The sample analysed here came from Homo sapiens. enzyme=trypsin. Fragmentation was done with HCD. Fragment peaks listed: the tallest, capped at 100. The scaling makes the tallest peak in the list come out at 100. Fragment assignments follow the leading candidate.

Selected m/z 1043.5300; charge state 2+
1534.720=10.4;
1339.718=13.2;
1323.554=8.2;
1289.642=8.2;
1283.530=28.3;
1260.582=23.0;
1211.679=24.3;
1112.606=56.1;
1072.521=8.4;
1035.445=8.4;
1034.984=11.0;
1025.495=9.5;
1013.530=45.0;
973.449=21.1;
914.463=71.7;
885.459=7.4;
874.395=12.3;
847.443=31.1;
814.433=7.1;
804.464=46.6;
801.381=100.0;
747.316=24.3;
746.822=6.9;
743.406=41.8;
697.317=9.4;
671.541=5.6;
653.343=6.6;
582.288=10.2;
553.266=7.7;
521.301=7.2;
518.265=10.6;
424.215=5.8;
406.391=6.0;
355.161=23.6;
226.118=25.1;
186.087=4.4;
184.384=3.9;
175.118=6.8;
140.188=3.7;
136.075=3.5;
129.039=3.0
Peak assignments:
mz,ion
136.075,imm Y
175.118,y1
226.118,internal PQ
355.161,internal PQE
518.265,y4
582.288,internal PQEGAV
801.381,y7
847.443,y16^2
874.395,b8
914.463,y8
973.449,b9
1013.530,y9
1072.521,b10
1112.606,y10
1211.679,y11
1339.718,y13
Rank 1: IYDPQEGAVVVLPADSQQR isolated at M+1 (confidence 0.90)
Modifications: none
Bonds covered: 9 of 18
Taxon: Homo sapiens